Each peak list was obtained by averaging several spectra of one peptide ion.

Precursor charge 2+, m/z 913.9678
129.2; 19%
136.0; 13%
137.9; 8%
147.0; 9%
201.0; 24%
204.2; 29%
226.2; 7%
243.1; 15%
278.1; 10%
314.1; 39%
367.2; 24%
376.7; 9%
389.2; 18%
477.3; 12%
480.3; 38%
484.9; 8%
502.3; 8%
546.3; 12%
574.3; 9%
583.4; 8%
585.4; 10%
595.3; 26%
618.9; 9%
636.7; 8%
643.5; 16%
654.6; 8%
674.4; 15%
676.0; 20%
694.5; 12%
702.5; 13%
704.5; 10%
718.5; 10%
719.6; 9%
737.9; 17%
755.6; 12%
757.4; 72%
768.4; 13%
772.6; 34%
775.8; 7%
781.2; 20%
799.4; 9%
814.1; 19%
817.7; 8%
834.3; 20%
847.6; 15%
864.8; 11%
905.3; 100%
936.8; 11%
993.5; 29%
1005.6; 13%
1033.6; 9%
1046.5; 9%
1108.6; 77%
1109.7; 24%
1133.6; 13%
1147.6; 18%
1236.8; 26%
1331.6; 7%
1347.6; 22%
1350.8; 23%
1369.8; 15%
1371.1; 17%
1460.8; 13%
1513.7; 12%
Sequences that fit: {"AEIYNKDGNKVDLYGK": 0.99}
Chemical formula: C81H127N21O27 | Backbone bonds with an ion: 13 of 15 | From protein: Outer membrane porin F (ompF, P02931) | Protein's organism: Escherichia coli | Residues the ladder does not order: A1-E2, G8-N9
Matched peaks:
147.0 y1
204.2 y2
367.2 y3
480.3 y4
595.3 y5
694.5 y6
993.5 y9
1108.6 y10
1236.8 y11
618.9 y11²⁺
1350.8 y12
676.0 y12²⁺
1513.7 y13
757.4 y13²⁺
814.1 y14²⁺
201.0 b2
314.1 b3
477.3 b4
834.3 b7
1005.6 b9
1133.6 b10
1347.6 b12
674.4 b12²⁺
1460.8 b13
129.2 y1-H2O
574.3 b5-NH3
905.3 parent-H2O²⁺
136.0 imm Y
1109.7 y10 isotope

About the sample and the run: Organism(s): Escherichia coli. Frag. method: HCD. Fragment m/z values are accurate only to about 0.5.